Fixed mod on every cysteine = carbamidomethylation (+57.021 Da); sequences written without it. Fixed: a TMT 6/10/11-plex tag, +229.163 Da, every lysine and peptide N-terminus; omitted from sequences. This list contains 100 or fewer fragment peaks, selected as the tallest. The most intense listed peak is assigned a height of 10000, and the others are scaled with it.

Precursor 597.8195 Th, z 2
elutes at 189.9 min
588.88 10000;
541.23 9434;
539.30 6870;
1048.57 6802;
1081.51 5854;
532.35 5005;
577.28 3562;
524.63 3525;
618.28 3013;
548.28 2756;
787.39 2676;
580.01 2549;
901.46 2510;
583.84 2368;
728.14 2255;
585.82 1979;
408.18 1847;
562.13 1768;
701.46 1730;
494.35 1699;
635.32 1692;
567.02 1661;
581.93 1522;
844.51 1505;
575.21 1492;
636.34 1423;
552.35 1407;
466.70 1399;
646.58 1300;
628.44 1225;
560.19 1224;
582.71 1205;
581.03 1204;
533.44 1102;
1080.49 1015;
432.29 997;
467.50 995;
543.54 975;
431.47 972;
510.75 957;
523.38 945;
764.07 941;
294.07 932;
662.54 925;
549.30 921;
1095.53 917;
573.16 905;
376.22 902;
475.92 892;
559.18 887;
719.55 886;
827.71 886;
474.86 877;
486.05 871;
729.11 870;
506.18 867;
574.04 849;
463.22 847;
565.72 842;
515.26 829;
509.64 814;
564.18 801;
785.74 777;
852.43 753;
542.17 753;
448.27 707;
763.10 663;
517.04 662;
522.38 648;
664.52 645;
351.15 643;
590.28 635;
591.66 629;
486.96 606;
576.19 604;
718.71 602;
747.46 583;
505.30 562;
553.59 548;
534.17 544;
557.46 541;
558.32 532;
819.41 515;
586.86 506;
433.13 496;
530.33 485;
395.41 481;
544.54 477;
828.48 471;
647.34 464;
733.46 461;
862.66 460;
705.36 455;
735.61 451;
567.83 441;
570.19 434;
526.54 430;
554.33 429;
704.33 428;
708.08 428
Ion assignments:
294.07 y2 +FQ
351.15 y3 +G
408.18 y4 +G
618.28 y6 +PI
747.46 y7 +E
448.27 b2 +FA
577.28 b3 +E
787.39 b5 +PI
844.51 b6 +G
901.46 b7 +G
1048.57 b8 +F
559.18 b3-H2O
588.88 precursor-H2O^2
Best hit: FAEPIGGFQ (0.98)
Modifications: only the fixed ones
Mass error: -3.3 ppm
Share of listed intensity explained: 25%
From protein: Protein phosphatase methylesterase 1 (Ppme1, Q4FZT2)
Residues: 372-380
Organism: Rattus norvegicus
Order not fixed by the main ion series: F1-A2, P4-I5

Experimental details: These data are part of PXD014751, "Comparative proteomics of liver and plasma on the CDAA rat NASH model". The sample analysed here came from Rattus norvegicus. The sample: strain: Han Wistar (RjHan:WI); time: 12 weeks on diet; diet: CDAA and CSAA animals mixed in one TMT plex. The peptides come from proteins digested with trypsin. Mass spectrometer: Orbitrap Fusion Lumos. Fragmentation method: CID. The fragment scans are low resolution (about ±0.5 m/z).